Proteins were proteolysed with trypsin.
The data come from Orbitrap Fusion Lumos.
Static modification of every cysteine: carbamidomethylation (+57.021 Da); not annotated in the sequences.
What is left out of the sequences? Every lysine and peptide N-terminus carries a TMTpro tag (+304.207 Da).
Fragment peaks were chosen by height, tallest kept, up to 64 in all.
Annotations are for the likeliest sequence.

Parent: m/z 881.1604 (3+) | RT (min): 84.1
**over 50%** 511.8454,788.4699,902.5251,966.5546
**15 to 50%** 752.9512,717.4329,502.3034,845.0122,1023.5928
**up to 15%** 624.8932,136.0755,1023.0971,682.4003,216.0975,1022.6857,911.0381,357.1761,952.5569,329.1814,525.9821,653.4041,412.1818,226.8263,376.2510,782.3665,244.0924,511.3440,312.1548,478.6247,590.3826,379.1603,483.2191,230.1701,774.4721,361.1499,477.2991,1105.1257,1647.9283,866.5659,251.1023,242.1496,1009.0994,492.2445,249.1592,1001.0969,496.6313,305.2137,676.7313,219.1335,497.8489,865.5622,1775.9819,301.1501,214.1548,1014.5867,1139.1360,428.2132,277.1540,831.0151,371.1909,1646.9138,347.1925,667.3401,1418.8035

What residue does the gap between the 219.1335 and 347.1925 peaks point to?
gap=128.0590; residue=glutamine (Q); residue mass=128.0586

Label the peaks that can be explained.
y2 219.1335; y3 347.1925; b1 376.2510; b2 477.2991; b3 590.3826; b4 1022.6857; b4++ 511.8454; b6++ 624.8932; b7++ 653.4041; b8++ 717.4329; b9++ 752.9512; b10++ 788.4699; b11++ 845.0122; b12++ 902.5251; b13++ 966.5546; b14++ 1023.0971; y3-H2O 329.1814; b14-NH3++ 1014.5867; b16-H2O++ 1139.1360; int(QL-CO) 214.1548; int(SQ) 216.0975; int(QL) 242.1496; int(DQ) 244.0924; int(LY-CO) 249.1592; int(YS) 251.1023; int(LY) 277.1540; int(LDQ) 357.1761; int(YSQ-H2O) 361.1499; int(AALD) 371.1909; int(YSQ) 379.1603; int(PEGQ) 412.1818; int(ALDQ) 428.2132; int(PEGQA) 483.2191; int(QLYS) 492.2445; immonium Y 136.0755; whole tag 305.2137; b14++ isotope 1023.5928

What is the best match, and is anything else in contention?
ATLKPEGQAALDQLYSQLS - 99%

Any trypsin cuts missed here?
The peptide contains none.